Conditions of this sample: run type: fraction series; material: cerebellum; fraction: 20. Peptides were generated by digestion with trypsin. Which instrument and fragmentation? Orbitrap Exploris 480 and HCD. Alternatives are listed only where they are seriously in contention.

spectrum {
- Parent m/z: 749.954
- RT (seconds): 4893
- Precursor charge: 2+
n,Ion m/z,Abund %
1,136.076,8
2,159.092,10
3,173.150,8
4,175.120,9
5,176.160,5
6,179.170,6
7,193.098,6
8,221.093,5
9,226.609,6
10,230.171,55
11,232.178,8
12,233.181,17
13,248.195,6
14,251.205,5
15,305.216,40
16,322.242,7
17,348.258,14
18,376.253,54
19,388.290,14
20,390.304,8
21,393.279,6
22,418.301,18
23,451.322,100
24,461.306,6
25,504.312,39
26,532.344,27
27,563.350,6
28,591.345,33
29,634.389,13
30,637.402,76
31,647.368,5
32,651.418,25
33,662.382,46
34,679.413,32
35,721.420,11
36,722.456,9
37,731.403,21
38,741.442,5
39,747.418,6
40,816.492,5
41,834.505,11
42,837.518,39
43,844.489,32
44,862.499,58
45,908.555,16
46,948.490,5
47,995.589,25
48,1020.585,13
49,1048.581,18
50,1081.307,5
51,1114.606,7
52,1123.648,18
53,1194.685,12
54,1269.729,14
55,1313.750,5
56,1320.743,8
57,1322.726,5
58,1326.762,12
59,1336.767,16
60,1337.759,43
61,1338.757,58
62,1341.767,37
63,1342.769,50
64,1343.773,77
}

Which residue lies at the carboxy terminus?
The residue is lysine (K).

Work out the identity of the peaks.
159.092 → W immonium
305.216 → tag ion
348.258 → a1
376.253 → b1
451.322 → y1
504.312 → b2
563.350 → a3
591.345 → b3
634.389 → a4
637.402 → y2
662.382 → b4
731.403 → b5-H2O
741.442 → prec-NH3^2
834.505 → a6
837.518 → y4
844.489 → b6-H2O
862.499 → b6
908.555 → y5
995.589 → y6
1020.585 → a7
1048.581 → b7
1123.648 → y7

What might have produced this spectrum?
[+304.2071]-AQSASLWK[+304.2071], probability 0.99

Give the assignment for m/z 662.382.
m/z 662.382 is b4: the first 4 residues (AQSA), charge 1+.